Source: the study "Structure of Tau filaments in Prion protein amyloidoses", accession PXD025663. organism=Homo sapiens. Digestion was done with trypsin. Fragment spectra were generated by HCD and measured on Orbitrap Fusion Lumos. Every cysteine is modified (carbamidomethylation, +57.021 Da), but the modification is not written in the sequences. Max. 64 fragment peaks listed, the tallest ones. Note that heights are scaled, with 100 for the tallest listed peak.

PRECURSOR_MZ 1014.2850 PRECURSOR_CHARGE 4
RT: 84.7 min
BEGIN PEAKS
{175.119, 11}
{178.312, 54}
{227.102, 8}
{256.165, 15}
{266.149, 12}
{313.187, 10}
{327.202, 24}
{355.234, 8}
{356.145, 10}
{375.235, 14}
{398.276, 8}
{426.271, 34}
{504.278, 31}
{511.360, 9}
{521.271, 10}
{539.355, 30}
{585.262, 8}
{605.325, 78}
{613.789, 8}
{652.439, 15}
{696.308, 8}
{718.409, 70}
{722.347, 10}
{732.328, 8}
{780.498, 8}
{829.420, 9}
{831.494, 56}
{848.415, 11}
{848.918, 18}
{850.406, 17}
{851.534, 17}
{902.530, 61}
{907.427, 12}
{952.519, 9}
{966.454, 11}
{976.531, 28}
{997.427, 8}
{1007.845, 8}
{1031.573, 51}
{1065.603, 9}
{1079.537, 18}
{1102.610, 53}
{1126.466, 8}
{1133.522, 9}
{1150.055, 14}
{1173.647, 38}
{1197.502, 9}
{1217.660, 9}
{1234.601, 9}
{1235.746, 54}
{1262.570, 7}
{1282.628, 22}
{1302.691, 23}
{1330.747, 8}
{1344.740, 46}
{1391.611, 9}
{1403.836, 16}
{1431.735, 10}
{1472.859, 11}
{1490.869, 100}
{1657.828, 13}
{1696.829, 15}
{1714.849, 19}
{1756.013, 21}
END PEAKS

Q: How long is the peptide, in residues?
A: Residues: 40.

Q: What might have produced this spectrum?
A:
- ALAAVLLQALDRPASPPAPSGSQQGPEEEAAEALLTETVR (0.99)

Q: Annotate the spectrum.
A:
mz,ion
175.119,y1
375.235,y3
504.278,y4
605.325,y5
718.409,y6
831.494,y7
902.530,y8
1031.573,y9
1102.610,y10
1173.647,y11
1302.691,y12
1431.735,y13
1657.828,y15
829.420,y15^2
1714.849,y16
1150.055,y22^2
1282.628,y25^2
256.165,b3
327.202,b4
426.271,b5
539.355,b6
652.439,b7
780.498,b8
851.534,b9
1235.746,b12
1403.836,b14
1490.869,b15
1756.013,b18
1696.829,y16-H2O
848.918,y16-H2O^2
1472.859,b15-H2O
398.276,a5
511.360,a6
227.102,int. PE
266.149,int. PPA
313.187,int. LQA
355.234,int. LLQ
356.145,int. PEE
521.271,int. PASPPA
585.262,int. PSGSQQ